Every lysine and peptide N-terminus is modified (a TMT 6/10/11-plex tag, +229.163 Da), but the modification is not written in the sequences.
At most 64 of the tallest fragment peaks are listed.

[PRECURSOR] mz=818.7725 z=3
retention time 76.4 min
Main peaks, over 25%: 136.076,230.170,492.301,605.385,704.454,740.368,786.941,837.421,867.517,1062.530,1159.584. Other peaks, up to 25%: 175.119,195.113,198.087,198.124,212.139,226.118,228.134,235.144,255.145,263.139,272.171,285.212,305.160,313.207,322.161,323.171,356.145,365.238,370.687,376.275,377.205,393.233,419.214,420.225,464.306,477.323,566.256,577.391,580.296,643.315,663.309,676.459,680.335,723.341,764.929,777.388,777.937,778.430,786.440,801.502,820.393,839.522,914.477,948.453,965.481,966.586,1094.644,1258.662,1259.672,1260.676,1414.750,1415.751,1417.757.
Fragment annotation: 175.119 y_1 +R; 643.315 y_5; 322.161 y_5^2; 740.368 y_6 +P; 370.687 y_6^2; 837.421 y_7 +P; 419.214 y_7^2; 965.481 y_8 +Q; 1062.530 y_9 +P; 1159.584 y_10 +P; 580.296 y_10^2; 393.233 b_1 +Y; 492.301 b_2 +V; 605.385 b_3 +I; 704.454 b_4 +V; 867.517 b_5 +Y; 966.586 b_6 +V; 1094.644 b_7 +Q; 723.341 y_6-NH3; 820.393 y_7-NH3; 948.453 y_8-NH3; 365.238 a_1; 464.306 a_2; 577.391 a_3; 676.459 a_4; 839.522 a_5; 195.113 internal-PP; 198.124 internal-PQ-CO; 226.118 internal-PQ; 228.134 internal-VQ; 235.144 internal-VY-CO; 263.139 internal-VY; 323.171 internal-PPQ; 420.225 internal-PPQP; 566.256 internal-PPQQD; 663.309 internal-PPPQQD; 136.076 immonium Y; 230.170 whole tag
Best match: YVIVYVQSNPPQPPPQQDR, confident
Theoretical neutral mass: 2453.2906 Da | Share of listed intensity explained: 76% | Bonds covered: 14 of 18 | Protein's organism: Drosophila melanogaster | Measured neutral mass: 2453.296 Da

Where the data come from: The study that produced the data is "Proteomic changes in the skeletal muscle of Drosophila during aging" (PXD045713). Sample from Drosophila melanogaster. Recorded for this sample: run type: fraction series; strain: w1118; material: thorax (skeletal muscle), male; mixed conditions: age 1 week and 8 weeks; fraction: 7. For digestion, trypsin was used. Peptides were fragmented with HCD and the spectra were recorded on Orbitrap Fusion.